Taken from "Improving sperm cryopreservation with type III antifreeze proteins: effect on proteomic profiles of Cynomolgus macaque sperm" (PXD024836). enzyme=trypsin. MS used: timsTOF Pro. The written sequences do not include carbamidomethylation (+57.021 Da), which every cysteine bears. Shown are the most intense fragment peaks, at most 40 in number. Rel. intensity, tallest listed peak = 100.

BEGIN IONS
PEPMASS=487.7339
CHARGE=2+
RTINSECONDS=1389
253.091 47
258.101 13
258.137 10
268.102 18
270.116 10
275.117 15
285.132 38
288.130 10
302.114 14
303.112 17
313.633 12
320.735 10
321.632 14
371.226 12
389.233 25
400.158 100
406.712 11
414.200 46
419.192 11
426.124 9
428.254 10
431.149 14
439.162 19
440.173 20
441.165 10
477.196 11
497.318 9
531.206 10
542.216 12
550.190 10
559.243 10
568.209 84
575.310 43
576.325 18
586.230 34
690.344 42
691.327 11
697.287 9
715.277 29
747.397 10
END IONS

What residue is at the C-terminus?
K, lysine.

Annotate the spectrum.
389.233 y3 +ELK, 575.310 y4 +W, 690.344 y5 +D, 414.200 y6^2 +H, 285.132 b2 +FH, 400.158 b3 +D, 586.230 b4 +W, 715.277 b5 +E, 371.226 y3-H2O, 253.091 int. HD, 431.149 int. DWE, 568.209 int. HDWE

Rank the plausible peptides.
FHDWELK
Match confidence: 0.98

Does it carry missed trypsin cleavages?
No missed sites.

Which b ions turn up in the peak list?
b2, b3, b4 and b5.

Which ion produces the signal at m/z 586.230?
At m/z 586.230 the ion is b4, which denotes the first 4 residues (FHDW), charge 1+.

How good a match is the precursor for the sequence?
That is an error of -12.8 ppm, since the calculated m/z is 487.7402.